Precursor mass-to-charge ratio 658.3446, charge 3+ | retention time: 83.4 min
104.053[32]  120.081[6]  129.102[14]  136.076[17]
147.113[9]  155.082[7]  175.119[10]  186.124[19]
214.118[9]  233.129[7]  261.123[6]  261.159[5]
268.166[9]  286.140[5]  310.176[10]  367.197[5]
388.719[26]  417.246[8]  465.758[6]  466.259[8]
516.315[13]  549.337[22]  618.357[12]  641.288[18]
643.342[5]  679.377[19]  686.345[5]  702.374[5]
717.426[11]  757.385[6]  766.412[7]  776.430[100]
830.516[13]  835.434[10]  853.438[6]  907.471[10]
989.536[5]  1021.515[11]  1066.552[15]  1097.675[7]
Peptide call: Q[Ammonia-loss]VVADKAASVNMPYVIER
Est. probability: 60%
Alternative assignments: QVVADKAASVN[Ammonia-loss]MPYVIER - 5%; none of these - 35%
Localization is not certain.
Neutral mass: 1972.012 Da
Fragment assignments, assuming the first: 175.119 = y1; 417.246 = y3; 516.315 = y4; 679.377 = y5; 776.430 = y6; 388.719 = y6²⁺; 907.471 = y7; 1021.515 = y8; 310.176 = b3; 766.412 = b8; 853.438 = b9; 1066.552 = b11; 835.434 = b16²⁺; 186.124 = internal-VN-CO; 214.118 = internal-VN; 233.129 = internal-PY-CO; 261.123 = internal-PY; 286.140 = internal-VAD; 104.053 = immonium M; 136.076 = immonium Y

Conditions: Enzyme: trypsin. The spectra come from Orbitrap Exploris 480, and fragmentation was by HCD.